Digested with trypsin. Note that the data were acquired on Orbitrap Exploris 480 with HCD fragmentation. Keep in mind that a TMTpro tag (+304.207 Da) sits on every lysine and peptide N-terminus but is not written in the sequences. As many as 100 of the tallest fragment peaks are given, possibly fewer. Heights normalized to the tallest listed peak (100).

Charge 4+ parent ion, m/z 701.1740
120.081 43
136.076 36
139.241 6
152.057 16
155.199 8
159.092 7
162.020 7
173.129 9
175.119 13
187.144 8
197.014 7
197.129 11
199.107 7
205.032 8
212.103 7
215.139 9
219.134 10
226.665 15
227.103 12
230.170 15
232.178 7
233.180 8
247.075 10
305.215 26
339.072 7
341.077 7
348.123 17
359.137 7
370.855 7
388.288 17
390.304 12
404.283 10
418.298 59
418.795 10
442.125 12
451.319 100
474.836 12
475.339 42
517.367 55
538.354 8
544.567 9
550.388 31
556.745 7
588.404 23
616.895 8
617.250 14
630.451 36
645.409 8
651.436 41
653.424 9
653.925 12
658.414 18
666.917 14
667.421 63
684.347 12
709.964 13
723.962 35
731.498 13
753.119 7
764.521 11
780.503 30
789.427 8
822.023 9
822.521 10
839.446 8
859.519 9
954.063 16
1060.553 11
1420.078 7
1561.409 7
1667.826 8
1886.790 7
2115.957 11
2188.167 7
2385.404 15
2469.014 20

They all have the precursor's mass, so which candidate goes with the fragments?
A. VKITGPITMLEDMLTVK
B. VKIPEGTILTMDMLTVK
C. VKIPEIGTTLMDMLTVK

B, namely VKIPEGTILTMDMLTVK. A count of matched b and y ions gives 9 for A, 12 for B and 9 for C.

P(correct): 99%
Interpreted peaks: 451.319 [y1]; 550.388 [y2]; 651.436 [y3]; 764.521 [y4]; 404.283 [b1]; 418.795 [b2++]; 475.339 [b3++]; 616.895 [b6++]; 667.421 [b7++]; 723.962 [b8++]; 780.503 [b9++]; 954.063 [b12++]; 658.414 [b7-H2O++]; 822.023 [b10-H2O++]; 822.521 [b10-NH3++]; 348.123 [int TMD]; 305.215 [intact tag]